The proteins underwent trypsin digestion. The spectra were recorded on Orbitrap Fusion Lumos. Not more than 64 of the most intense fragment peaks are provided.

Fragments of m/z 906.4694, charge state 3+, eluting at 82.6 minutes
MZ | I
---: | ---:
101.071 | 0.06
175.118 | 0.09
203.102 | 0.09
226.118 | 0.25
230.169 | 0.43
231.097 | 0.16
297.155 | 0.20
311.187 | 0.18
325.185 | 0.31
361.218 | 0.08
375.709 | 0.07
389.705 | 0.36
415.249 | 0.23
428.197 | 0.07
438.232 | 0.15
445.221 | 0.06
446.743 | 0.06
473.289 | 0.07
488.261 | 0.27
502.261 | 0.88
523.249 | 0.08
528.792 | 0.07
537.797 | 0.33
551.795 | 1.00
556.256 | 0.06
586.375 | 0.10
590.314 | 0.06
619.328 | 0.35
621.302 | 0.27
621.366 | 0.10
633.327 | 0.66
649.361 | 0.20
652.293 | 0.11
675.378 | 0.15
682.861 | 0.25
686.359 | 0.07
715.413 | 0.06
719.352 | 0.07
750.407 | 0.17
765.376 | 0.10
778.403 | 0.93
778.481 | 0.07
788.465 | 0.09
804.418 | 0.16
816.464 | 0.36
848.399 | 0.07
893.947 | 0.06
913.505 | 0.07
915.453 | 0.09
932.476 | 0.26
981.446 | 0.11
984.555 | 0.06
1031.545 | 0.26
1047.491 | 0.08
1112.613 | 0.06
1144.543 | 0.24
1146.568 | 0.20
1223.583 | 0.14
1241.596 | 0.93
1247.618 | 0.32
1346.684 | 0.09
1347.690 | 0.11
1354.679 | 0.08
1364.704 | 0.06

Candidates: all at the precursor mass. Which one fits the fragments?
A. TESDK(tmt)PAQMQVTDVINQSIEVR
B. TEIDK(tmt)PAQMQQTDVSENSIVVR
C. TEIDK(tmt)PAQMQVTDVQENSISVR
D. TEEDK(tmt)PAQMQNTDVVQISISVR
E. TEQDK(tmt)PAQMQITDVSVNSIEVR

(C)

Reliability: 0.99
Fragment annotation: 230.17 intact tag, 816.46 b5, 1247.62 y11, 932.48 y8, 1031.55 y9, 1146.57 y10, 297.16 PAQ internal, 804.42 y7, 231.10 b2, 675.38 y6, 1347.69 y12 M+1, 586.38 IDK(tmt) internal, 203.10 a2, 175.12 y1, 788.47 a5, 915.45 y8-NH3, 1346.68 y12, 361.22 y3, 1354.68 b10-NH3, 686.36 b10++, 428.20 PAQM internal, 101.07 immonium Q, 984.56 b7, 556.26 PAQMQ internal, 1112.61 b8, 715.41 EIDK(tmt) internal